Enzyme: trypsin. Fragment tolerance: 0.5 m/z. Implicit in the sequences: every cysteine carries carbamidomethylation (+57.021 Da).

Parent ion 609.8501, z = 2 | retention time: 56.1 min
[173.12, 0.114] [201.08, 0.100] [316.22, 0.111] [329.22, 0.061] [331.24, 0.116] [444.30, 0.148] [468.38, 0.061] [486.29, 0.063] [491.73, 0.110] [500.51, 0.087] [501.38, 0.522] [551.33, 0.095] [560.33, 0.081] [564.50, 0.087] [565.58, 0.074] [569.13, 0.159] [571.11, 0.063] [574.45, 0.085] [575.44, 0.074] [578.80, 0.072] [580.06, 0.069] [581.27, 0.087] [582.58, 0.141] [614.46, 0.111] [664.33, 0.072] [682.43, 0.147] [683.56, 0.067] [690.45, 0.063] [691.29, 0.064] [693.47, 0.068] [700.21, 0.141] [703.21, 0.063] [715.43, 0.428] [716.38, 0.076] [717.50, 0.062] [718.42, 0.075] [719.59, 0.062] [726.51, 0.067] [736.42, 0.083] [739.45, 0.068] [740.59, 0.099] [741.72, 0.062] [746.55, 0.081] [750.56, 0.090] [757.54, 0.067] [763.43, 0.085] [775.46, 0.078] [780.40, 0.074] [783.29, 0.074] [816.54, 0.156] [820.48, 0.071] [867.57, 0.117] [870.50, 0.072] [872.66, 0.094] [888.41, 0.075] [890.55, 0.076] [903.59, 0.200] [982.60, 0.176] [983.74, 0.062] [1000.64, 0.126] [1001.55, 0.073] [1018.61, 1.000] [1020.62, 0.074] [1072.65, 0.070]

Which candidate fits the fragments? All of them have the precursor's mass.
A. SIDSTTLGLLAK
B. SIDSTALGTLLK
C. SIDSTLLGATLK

Candidate A, SIDSTTLGLLAK. Totals of matched b and y ions: 15 for A, 8 for B and 7 for C.

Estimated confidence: 0.99
Peaks accounted for: 173.12 -> a2 | 201.08 -> b2 | 316.22 -> b3 | 331.24 -> y3 | 444.30 -> y4 | 486.29 -> b5-H2O | 501.38 -> y5 | 614.46 -> y6 | 690.45 -> a7 | 715.43 -> y7 | 716.38 -> y7 isotope | 718.42 -> b7 | 757.54 -> b8-H2O | 775.46 -> b8 | 816.54 -> y8 | 870.50 -> b9-H2O | 888.41 -> b9 | 903.59 -> y9 | 1000.64 -> y10-H2O | 1018.61 -> y10 | 1072.65 -> b11